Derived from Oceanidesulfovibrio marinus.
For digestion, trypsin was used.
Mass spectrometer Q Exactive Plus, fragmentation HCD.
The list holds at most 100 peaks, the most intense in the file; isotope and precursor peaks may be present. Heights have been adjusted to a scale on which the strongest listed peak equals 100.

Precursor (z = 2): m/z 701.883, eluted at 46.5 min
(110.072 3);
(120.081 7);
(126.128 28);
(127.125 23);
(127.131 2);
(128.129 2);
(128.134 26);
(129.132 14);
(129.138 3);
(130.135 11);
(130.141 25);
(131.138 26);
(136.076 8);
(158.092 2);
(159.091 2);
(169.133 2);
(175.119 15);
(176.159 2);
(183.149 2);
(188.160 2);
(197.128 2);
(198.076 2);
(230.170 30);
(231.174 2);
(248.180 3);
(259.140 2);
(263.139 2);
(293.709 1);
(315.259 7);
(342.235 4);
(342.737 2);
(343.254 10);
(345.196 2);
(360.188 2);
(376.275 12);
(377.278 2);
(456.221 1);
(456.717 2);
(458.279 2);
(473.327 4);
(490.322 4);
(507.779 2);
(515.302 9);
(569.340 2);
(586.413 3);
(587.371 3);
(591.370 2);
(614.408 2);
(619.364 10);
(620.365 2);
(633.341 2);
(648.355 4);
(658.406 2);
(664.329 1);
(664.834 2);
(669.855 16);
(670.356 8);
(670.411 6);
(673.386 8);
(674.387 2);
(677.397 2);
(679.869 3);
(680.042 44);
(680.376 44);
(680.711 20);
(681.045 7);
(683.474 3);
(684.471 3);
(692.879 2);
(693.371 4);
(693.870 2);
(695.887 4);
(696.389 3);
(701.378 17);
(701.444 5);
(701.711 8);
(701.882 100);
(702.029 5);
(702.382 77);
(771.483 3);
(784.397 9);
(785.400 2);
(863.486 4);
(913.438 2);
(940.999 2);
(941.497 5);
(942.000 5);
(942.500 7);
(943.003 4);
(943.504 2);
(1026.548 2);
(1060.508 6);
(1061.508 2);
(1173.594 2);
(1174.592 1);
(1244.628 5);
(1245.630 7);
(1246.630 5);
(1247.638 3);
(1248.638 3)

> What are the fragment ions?
y1 = 175.12 | y6 = 784.40 | y7 = 913.44 | y8 = 1060.51 | b1 = 343.25 | b2 = 490.32 | b3 = 619.36 | b5 = 863.49 | b6 = 1026.55 | y1-NH3 = 158.09 | y2-NH3 = 259.14 | y3-NH3 = 360.19 | a1 = 315.26 | a3 = 591.37 | precursor-H2O 2+ = 692.88 | precursor-NH3 2+ = 693.37 | precursor 2+ = 701.88 | immonium F = 120.08 | immonium Y = 136.08 | cleaved tag = 230.17 | tag reporter = 126.13 | tag reporter = 127.13 | tag reporter = 127.13 | tag reporter = 128.13 | tag reporter = 128.13 | tag reporter = 129.13 | tag reporter = 129.14 | tag reporter = 130.14 | tag reporter = 130.14 | tag reporter = 131.14 | cleaved tag 13C = 231.17 | b3 13C = 620.37 | precursor-NH3 2+ 13C = 693.87 | precursor 2+ 13C = 702.38 | y6 13C = 785.40 | y8 13C = 1061.51

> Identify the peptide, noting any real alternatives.
* [+229.1629]-IFEPFYTTR 0.99